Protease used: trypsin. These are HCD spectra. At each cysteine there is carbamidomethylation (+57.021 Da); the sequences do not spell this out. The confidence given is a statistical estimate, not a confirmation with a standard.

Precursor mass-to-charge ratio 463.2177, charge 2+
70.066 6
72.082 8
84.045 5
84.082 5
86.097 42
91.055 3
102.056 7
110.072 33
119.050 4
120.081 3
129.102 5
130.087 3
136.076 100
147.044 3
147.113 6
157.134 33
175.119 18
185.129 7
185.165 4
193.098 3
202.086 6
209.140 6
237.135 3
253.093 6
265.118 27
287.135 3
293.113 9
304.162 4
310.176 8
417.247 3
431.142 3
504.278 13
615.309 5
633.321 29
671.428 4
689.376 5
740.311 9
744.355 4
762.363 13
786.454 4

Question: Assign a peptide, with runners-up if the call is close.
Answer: YEESIER (0.99)

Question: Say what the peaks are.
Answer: {"E-H2O immonium": 84.045, "L/I immonium": 86.097, "E immonium": 102.056, "Y immonium": 136.076, "y1": 175.119, "a2": 265.118, "y2-NH3": 287.135, "b2": 293.113, "y2": 304.162, "y3": 417.247, "y4": 504.278, "y5-H2O": 615.309, "y5": 633.321, "y6-H2O": 744.355, "y6": 762.363}